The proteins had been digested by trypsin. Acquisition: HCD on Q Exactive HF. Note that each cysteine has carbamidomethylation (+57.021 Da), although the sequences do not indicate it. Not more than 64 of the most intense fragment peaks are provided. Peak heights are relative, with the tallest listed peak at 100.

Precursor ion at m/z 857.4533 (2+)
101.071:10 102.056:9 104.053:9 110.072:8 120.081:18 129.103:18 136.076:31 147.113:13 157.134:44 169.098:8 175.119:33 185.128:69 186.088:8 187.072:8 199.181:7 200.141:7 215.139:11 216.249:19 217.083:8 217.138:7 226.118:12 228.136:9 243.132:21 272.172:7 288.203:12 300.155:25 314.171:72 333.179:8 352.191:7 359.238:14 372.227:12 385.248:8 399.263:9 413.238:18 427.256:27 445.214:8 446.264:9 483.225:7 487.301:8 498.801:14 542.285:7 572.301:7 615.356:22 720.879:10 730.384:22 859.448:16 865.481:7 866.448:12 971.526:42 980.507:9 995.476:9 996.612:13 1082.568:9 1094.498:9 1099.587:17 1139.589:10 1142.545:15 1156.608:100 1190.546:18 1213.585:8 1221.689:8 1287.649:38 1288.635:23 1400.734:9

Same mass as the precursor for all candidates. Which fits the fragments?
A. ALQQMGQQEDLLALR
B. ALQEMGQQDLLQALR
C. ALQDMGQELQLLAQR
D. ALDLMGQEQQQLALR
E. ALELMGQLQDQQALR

Option E. Matched b and y ion counts: 4 for A, 5 for B, 3 for C, 6 for D and 14 for E.

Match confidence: very strong
Ion assignments:
m/z 101.071: Imm-Q
m/z 102.056: Imm-E
m/z 104.053: Imm-M
m/z 157.134: a2
m/z 175.119: y1
m/z 185.128: b2
m/z 186.088: internal GQ
m/z 215.139: internal LE-28
m/z 243.132: internal LE
m/z 288.203: y2
m/z 314.171: b3
m/z 359.238: y3
m/z 399.263: a4
m/z 427.256: b4
m/z 487.301: y4
m/z 615.356: y5
m/z 730.384: y6
m/z 971.526: y8
m/z 1082.568: y9-17
m/z 1099.587: y9
m/z 1139.589: y10-17
m/z 1156.608: y10
m/z 1287.649: y11
m/z 1400.734: y12